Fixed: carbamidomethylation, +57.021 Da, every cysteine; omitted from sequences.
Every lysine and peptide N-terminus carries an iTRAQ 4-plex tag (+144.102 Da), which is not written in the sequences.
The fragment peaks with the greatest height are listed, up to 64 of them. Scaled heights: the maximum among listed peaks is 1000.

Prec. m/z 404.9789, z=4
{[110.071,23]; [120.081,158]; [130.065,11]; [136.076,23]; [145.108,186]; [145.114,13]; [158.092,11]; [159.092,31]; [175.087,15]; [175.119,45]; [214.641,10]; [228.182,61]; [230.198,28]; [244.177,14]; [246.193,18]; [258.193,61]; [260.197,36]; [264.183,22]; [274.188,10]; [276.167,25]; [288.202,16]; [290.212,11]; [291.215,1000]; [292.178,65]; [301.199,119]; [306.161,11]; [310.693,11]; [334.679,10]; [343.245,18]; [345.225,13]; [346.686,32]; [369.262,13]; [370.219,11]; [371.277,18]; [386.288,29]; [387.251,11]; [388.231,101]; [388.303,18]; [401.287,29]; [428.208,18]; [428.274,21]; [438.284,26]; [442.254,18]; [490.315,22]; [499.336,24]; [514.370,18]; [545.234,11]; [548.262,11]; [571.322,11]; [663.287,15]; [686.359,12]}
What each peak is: 110.071 (Imm-H) | 120.081 (Imm-F) | 145.108 (whole tag) | 159.092 (Imm-W) | 214.641 (y2^2) | 230.198 (a1) | 258.193 (b1) | 274.188 (y1-NH3) | 291.215 (y1) | 334.679 (y4-H2O^2) | 371.277 (b2) | 428.208 (y5-NH3^2) | 428.274 (y2) | 499.336 (b3) | 686.359 (y4)
Top hit: ILQVFWEEHK (99%)
Chemical formula: C72[13C]6H117N17[15N]2O18
Mass error: -6.2 ppm
Matched intensity: 63%
Protein match: Protein chibby homolog 2 (Cby2, Q32MG2)
Taxon: Mus musculus

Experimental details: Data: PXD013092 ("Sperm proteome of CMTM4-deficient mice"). Sample from Mus musculus. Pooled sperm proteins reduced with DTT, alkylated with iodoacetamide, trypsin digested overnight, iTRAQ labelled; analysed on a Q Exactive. Conditions of this sample: material: sperm; itraq mix: Cmtm4 knockout and wild type. The digestion used trypsin. Analysis was carried out on Q Exactive.